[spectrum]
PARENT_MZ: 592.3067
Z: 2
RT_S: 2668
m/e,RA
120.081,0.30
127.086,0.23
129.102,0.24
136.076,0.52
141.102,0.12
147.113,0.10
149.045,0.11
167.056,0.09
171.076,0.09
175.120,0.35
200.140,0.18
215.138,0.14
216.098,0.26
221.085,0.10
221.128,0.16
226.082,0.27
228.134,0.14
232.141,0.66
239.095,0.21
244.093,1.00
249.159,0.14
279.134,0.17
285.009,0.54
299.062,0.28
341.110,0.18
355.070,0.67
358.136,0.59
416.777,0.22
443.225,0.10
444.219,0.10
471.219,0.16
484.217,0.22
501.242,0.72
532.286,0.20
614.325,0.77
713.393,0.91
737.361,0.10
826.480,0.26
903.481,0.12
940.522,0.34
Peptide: NENIVIGPDGR
Estimated probability: 99%
Other candidates: none
Molecular formula: C49H82N16O18 | Calculated monoisotopic mass: 1182.5993 Da | Precursor mass error: -0.4 ppm | Protein: Aminoglycoside phosphotransferase domain-containing protein (PTSG_10098, F2UPH3) | Protein positions: 624-634 | Protein's organism: Salpingoeca rosetta | Neutral mass: 1182.599 Da | Residues the ladder does not order: N1-E2, P8-D9
Peaks accounted for:
244.09	b2
713.39	y7
614.33	y6
501.24	y5
232.14	y2
358.14	b3
175.12	y1
940.52	y9
226.08	b2-18
216.10	a2
826.48	y8
484.22	y5-17
200.14	int. NI-28
341.11	b3-17
471.22	b4
228.13	int. NI
444.22	y4
443.23	a4

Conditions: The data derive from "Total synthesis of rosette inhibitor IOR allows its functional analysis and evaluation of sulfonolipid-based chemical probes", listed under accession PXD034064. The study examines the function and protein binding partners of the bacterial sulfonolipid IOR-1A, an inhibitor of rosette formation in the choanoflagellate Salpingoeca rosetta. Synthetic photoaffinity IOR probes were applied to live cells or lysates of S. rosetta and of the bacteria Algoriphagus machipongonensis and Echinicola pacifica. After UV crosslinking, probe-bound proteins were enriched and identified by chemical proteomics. Digest: trypsin.